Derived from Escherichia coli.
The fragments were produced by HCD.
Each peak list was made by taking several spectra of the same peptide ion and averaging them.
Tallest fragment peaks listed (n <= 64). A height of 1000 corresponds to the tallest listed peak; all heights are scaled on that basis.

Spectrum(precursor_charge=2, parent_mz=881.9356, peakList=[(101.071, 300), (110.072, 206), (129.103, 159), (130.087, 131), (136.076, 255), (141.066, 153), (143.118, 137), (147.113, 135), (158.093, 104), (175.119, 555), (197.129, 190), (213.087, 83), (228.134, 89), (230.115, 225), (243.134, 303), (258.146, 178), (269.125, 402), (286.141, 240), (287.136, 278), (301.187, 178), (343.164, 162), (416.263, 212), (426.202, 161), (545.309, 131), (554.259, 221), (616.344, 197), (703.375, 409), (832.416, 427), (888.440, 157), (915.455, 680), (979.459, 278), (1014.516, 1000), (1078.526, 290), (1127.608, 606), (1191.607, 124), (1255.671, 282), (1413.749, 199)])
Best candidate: DGIGTQIVM[+15.9949]ESAEQIR
Confidence: almost certain
Formula: C72H123N21O28S
Calculated monoisotopic mass: 1761.8567 Da
Source protein: Amino-acid acetyltransferase (argA, P0A6C5)
Protein positions: 284-299
Interpreted peaks:
* 175.119 = y1
* 416.263 = y3
* 545.309 = y4
* 616.344 = y5
* 703.375 = y6
* 832.416 = y7
* 979.459 = y8
* 1078.526 = y9
* 1191.607 = y10
* 286.141 = b3
* 343.164 = b4
* 158.093 = y1-NH3
* 915.455 = y8-CH4SO
* 1014.516 = y9-CH4SO
* 1127.608 = y10-CH4SO
* 1255.671 = y11-CH4SO
* 1413.749 = y13-CH4SO
* 426.202 = b5-H2O
* 554.259 = b6-H2O
* 258.146 = a3
* 228.134 = internal GIG
* 269.125 = internal GTQ-H2O
* 287.136 = internal GTQ
* 101.071 = imm(Q)